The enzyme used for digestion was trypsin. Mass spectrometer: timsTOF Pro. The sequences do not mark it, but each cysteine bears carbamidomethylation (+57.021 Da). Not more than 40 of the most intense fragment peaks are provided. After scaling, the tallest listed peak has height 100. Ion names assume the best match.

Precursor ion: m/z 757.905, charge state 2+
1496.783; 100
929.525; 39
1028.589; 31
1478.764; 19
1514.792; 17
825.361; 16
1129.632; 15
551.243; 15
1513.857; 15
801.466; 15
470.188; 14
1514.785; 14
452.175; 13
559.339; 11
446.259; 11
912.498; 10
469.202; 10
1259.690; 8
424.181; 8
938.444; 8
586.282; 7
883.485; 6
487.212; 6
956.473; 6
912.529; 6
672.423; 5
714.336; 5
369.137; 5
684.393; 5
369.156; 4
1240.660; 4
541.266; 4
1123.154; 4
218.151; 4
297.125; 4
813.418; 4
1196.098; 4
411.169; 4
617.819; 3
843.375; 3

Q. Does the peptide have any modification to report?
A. None to report.

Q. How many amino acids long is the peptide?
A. Residues: 14.

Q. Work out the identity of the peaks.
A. 218.151 = y2; 369.137 = b4-NH3; 446.259 = y4; 469.202 = b5-H2O; 470.188 = b5-NH3; 487.212 = b5; 559.339 = y5; 586.282 = b6; 672.423 = y6; 714.336 = b7; 801.466 = y7; 825.361 = b8-H2O; 843.375 = b8; 912.498 = y8-NH3; 929.525 = y8; 938.444 = b9-H2O; 956.473 = b9; 1028.589 = y9; 1129.632 = y10; 1240.660 = y11-H2O; 1514.792 = p

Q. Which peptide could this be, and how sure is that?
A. QGAETVQELLEVAK, 99%

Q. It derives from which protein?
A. Ectonucleoside triphosphate diphosphohydrolase 5 (ENTPD5, E1BPW0), residues 102 to 115.

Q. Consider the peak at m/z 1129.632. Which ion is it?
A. The ion y10 gives the peak at m/z 1129.632; it corresponds to the last 10 residues (TVQELLEVAK), charge 1+.

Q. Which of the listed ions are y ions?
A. y2, y4, y5, y6, y7, y8, y9 and y10.

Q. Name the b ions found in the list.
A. b5, b6, b7, b8 and b9.